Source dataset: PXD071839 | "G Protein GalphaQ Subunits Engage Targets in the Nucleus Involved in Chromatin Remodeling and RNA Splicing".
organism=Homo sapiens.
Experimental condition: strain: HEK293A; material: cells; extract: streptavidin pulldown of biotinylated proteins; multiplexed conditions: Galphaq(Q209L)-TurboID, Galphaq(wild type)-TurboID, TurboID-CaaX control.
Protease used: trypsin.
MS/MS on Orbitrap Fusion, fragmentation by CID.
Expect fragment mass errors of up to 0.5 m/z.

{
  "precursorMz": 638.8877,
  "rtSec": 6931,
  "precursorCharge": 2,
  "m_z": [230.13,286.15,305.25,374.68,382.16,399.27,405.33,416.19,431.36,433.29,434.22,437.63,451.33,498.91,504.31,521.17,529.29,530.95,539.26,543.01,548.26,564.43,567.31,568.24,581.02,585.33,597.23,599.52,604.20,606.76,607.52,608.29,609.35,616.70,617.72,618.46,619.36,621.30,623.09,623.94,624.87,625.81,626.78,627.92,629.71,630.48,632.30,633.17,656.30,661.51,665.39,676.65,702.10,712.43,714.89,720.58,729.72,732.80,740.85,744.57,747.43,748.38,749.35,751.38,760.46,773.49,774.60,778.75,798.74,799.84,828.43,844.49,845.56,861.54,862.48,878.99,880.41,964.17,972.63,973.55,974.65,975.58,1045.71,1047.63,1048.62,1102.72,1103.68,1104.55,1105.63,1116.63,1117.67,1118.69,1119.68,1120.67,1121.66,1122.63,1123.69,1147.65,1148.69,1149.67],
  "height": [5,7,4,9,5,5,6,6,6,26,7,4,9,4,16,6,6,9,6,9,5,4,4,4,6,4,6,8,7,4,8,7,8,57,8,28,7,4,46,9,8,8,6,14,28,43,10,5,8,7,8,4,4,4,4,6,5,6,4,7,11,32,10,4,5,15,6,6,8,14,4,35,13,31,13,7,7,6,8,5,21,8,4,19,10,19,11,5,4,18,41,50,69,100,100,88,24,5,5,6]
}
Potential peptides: {"(tmtpro)-QAMLLLQR": 0.98}
Elemental formula: C50[13C]7H102N14[15N]2O14S; Theoretical neutral mass: 1275.7658 Da; Precursor error: -3.9 ppm; Share of listed intensity explained: 25%; Bond coverage: 6 of 7; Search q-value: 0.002; Taxon: Homo sapiens; Observed mass: 1275.761 Da
Fragment assignments: 844.49: y7 | 748.38: b4 | 861.54: b5 | 618.46: b3-NH3 | 629.71: p-H2O 2+ | 433.29: b1 | 974.65: b6 | 1102.72: b7 | 504.31: b2 | 773.49: y6 | 862.48: b5 M+1 | 845.56: y7 M+1 | 1103.68: b7 M+1 | 749.35: b4 M+1 | 975.58: b6 M+1 | 619.36: b3-NH3 M+1 | 434.22: b1 M+1 | 286.15: y2-NH3 | 529.29: y4 | 774.60: y6 M+1 | 416.19: y3 | 405.33: a1 | 399.27: y3-NH3